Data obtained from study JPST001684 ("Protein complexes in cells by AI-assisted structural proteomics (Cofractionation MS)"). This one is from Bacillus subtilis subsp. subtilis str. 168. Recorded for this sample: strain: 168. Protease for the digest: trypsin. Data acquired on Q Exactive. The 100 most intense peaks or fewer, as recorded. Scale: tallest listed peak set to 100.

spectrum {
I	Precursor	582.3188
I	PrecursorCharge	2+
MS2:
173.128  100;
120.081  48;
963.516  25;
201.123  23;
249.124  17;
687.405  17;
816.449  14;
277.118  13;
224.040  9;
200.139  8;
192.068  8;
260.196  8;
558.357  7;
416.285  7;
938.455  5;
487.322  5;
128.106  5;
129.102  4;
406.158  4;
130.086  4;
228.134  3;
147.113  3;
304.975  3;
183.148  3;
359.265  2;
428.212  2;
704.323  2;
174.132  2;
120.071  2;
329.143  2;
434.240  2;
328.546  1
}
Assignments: {"147.113": "y1+ +K", "260.196": "y2+ +L", "359.265": "y3+ +V", "416.285": "y4+ +G", "487.322": "y5+ +A", "558.357": "y6+ +A", "687.405": "y7+ +E", "816.449": "y8+ +E", "963.516": "y9+ +F", "201.123": "b2+ +SI", "129.102": "y1-H2O+", "130.086": "y1-NH3+", "173.128": "a2+", "228.134": "int AGV", "249.124": "int FE-CO", "277.118": "int FE", "329.143": "int EAAG", "406.158": "int FEE", "120.081": "immonium F", "174.132": "a2+ M+1"}
Possible identities:
* SIFEEAAGVLK, probability 99%
Mods: none
Elemental formula: C53H86N12O17
Theoretical neutral mass: 1162.6234 Da
Bond coverage: 9 of 10
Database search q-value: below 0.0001
Protein: Chromosome partition protein Smc (smc, P51834)
Organism: Bacillus subtilis
Neutral mass: 1162.623 Da
Order not fixed by the main ion series: S1-I2